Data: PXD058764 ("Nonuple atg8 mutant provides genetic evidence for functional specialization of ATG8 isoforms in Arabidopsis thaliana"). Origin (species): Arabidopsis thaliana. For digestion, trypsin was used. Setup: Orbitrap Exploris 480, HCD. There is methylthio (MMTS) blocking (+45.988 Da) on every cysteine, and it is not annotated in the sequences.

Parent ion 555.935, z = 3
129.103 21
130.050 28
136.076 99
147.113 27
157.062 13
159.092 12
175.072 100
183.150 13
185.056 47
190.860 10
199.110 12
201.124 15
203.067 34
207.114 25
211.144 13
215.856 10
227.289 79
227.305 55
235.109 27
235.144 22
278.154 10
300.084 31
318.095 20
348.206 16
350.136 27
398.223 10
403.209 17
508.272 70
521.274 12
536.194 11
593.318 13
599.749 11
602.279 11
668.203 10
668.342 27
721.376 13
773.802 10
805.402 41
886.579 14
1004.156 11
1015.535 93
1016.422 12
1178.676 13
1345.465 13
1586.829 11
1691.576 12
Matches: {"DSDAYVPLHFSTWK": "99%"}
PTMs: none | Elemental formula: C78H108N18O23 | Matched intensity: 64% | Bond coverage: 7 of 13 | Observed mass: 1664.783 Da | Order taken from the database: D1-S2, A4-V6, P7-L8, S11-W13
Peak identities:
129.103 21 y1-H2O
130.050 28 ?
136.076 99 imm(Y)
147.113 27 y1
157.062 13 ?
159.092 12 imm(W)
175.072 100 a2
183.150 13 PL-CO internal
185.056 47 b2-H2O
190.860 10 ?
199.110 12 ?
201.124 15 ?
203.067 34 b2
207.114 25 AY-CO internal
211.144 13 PL internal
215.856 10 ?
227.289 79 ?
227.305 55 ?
235.109 27 AY internal
235.144 22 ?
278.154 10 ?
300.084 31 b3-H2O
318.095 20 b3
348.206 16 PLH internal
350.136 27 DAY internal
398.223 10 ?
403.209 17 y6(2+)
508.272 70 y8(2+)
521.274 12 y4
536.194 11 ?
593.318 13 ?
599.749 11 ?
602.279 11 ?
668.203 10 ?
668.342 27 y5
721.376 13 ?
773.802 10 ?
805.402 41 y6
886.579 14 ?
1004.156 11 ?
1015.535 93 y8
1016.422 12 ?
1178.676 13 ?
1345.465 13 ?
1586.829 11 ?
1691.576 12 ?